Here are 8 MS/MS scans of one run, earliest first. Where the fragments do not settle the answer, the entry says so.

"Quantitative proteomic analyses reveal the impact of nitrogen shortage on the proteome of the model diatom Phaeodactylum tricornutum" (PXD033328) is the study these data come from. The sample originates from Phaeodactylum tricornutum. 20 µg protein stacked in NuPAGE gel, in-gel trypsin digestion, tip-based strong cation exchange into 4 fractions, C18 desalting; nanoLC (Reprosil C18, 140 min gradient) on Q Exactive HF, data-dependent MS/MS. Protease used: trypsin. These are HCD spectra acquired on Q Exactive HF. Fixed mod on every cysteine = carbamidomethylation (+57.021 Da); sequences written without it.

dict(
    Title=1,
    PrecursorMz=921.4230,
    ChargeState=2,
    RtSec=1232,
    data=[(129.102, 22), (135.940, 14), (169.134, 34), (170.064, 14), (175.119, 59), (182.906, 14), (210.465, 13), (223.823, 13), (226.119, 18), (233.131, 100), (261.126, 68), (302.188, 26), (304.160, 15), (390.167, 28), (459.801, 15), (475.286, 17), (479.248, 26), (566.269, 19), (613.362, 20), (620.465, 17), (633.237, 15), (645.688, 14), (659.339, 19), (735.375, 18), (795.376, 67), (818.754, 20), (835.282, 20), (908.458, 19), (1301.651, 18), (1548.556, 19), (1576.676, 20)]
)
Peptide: M[Oxidation]LEENETAITQSSASSK, probable
Mods: oxidation on M1; Mass error: -2.5 ppm; Bonds covered: 6 of 16; Taxon: Phaeodactylum tricornutum; Order not shown by the fragments: M1-L2, E4-A8, T10-Q11, S13-K17
Fragment assignments:
* 479.248 = y5
* 566.269 = y6
* 795.376 = y8
* 908.458 = y9
* 261.126 = b2
* 390.167 = b3
* 129.102 = y1-H2O
* 233.131 = a2

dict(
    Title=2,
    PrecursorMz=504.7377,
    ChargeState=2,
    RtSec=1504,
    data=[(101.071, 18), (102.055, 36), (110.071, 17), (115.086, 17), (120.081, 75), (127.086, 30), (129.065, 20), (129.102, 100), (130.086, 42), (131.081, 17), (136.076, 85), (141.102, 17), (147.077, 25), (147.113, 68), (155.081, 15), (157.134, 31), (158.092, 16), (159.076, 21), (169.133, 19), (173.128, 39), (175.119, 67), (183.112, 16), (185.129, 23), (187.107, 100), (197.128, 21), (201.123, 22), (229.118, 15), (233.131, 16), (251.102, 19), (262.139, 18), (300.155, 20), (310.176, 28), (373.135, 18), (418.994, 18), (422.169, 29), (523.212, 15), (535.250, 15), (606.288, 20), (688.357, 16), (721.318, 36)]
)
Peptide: SSLDALCDK, confident
Mods: only the fixed ones; Mass error: +1.5 ppm; Bonds covered: 6 of 8; Taxon: Phaeodactylum tricornutum; Order not shown by the fragments: S1-L3
Fragment assignments:
* 147.113 = y1
* 262.139 = y2
* 422.169 = y3
* 535.250 = y4
* 606.288 = y5
* 721.318 = y6
* 129.102 = y1-H2O
* 130.086 = y1-NH3
* 147.077 = a2
* 300.155 = int. LDA

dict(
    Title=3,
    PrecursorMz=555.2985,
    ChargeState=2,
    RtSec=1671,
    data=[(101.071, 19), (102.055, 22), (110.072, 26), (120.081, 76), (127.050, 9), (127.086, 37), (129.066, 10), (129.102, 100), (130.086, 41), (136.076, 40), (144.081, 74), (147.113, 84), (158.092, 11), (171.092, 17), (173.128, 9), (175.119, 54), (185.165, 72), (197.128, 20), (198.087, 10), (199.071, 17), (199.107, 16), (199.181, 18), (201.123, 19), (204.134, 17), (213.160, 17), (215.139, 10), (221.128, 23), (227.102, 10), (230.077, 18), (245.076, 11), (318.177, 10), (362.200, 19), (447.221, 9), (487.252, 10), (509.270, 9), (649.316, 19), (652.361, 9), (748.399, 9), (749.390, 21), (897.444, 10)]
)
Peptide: LVTFTTENGK, probable
Mods: none; Mass error: +5.4 ppm; Bonds covered: 6 of 9; Taxon: Phaeodactylum tricornutum; Order not shown by the fragments: L1-V2, T3-F4
Fragment assignments:
* 147.113 = y1
* 204.134 = y2
* 318.177 = y3
* 447.221 = y4
* 649.316 = y6
* 213.160 = b2
* 129.102 = y1-H2O
* 130.086 = y1-NH3
* 185.165 = a2
* 102.055 = imm(E)
* 120.081 = imm(F)

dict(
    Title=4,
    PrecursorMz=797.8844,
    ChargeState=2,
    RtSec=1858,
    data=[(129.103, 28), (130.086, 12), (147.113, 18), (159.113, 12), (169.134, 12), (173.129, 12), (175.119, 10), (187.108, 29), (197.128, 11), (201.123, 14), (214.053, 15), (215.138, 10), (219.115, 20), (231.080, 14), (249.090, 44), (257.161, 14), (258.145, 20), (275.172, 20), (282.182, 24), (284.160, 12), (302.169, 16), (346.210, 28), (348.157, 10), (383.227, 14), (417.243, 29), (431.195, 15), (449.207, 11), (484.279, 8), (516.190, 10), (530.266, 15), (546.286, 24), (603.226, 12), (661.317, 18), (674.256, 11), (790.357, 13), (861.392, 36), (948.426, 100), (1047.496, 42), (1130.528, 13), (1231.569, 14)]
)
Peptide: ITSSSDITPNQSESK isolated at M+1, unlikely
Fragment assignments:
* 147.113 = y1
* 215.138 = b2
* 302.169 = b3
* 1231.569 = b12
* 129.103 = y1-H2O
* 130.086 = y1-NH3
* 197.128 = b2-H2O
* 284.160 = b3-H2O

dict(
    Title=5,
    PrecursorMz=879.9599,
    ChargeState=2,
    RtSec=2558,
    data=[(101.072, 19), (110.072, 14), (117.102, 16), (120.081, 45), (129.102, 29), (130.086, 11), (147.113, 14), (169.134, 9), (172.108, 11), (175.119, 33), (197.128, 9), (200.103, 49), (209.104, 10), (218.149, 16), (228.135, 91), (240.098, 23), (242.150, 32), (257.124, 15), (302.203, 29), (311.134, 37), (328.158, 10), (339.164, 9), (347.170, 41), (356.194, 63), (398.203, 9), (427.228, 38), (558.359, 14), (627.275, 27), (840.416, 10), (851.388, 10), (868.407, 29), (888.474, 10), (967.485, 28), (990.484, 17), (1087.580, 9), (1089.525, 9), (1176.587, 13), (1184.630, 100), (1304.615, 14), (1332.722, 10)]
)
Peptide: unidentified
Several fragments fit a peptide of similar m/z: VQQAFPGAATNDQLVAK [z=2] - y1 147.113, y2 218.149, b2 228.135, b3 356.194, b4 427.228, y5 558.359, y8 888.474, y11 1087.580, y12 1184.630

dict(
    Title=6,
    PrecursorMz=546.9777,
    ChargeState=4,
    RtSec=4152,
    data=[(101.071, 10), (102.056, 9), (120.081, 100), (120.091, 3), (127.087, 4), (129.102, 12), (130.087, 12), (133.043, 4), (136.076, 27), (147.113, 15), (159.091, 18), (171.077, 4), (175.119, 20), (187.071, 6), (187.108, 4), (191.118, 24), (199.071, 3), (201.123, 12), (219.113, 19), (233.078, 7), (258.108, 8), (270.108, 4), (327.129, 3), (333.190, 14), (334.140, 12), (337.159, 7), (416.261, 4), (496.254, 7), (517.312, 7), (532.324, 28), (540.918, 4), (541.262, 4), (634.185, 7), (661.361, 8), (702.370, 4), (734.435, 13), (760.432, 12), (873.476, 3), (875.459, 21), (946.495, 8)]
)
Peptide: none found
Several fragments fit a peptide of similar m/z: FADVEPFLR [z=2] - y1 175.119, b2 219.113, b3 334.140, y4 532.324, y6 760.432, y7 875.459, y8 946.495

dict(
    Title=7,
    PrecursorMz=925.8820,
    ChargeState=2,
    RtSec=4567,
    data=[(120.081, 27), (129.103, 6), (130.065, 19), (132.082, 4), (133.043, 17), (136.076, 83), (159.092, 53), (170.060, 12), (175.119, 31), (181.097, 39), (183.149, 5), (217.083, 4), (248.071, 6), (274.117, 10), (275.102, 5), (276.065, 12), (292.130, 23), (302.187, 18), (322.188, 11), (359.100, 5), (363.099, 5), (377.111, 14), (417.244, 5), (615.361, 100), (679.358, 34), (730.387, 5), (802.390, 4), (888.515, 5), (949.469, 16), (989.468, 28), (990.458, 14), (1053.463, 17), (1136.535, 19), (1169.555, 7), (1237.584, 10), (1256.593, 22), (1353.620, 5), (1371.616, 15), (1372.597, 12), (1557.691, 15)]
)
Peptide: unknown
Several fragments fit a peptide of similar m/z: YQWDSGYFQQEIER [z=2] - y1 175.119, b2 292.130, y3 417.244, y7 949.469, y9 1169.555, y10 1256.593, y11 1371.616, y12 1557.691

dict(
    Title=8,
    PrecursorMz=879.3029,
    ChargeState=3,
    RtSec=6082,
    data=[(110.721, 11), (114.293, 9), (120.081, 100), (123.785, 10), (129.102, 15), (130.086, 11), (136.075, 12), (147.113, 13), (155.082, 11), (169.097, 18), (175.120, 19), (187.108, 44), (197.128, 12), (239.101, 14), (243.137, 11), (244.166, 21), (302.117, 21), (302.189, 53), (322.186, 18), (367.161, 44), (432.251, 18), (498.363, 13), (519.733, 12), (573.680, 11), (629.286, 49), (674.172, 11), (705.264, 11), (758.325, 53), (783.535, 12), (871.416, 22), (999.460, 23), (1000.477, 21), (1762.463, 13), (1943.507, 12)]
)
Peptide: no reliable match